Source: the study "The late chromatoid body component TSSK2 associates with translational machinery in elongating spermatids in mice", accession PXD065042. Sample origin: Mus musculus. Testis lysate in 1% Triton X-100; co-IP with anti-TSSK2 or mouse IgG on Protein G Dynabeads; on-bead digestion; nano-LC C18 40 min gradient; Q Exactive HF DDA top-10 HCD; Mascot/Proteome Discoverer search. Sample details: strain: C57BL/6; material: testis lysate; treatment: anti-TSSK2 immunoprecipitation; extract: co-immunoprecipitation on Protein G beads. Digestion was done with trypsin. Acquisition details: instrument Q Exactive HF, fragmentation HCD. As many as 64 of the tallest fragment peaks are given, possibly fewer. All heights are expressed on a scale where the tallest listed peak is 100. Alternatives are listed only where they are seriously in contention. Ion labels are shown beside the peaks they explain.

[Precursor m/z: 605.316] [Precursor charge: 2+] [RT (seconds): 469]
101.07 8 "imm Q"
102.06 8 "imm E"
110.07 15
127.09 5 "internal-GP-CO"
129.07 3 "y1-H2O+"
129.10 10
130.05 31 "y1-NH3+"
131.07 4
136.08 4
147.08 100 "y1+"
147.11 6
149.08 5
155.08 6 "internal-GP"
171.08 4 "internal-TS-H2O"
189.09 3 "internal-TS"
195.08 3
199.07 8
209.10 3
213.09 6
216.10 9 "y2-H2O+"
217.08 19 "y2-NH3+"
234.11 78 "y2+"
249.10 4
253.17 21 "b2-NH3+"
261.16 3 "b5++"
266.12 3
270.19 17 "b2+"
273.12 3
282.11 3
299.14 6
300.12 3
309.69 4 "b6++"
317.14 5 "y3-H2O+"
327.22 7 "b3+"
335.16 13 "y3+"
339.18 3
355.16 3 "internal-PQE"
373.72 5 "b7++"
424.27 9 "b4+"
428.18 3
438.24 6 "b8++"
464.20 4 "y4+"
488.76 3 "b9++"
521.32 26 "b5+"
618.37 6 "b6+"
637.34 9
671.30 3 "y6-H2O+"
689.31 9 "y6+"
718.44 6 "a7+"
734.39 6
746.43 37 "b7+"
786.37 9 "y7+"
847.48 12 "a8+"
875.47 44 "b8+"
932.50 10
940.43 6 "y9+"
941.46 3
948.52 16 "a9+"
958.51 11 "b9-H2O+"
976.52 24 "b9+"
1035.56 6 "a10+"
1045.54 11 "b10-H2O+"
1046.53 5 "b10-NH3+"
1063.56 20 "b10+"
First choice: LRGPPPQETSQ (confidence 0.99)
Mods: none
Chemical formula: C51H84N16O18
Bonds covered: 9 of 10
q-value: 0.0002
From protein: Isoform 2 of Myosin-11 (Myh11, O08638-2)
Protein's organism: Mus musculus
Order taken from the database: L1-R2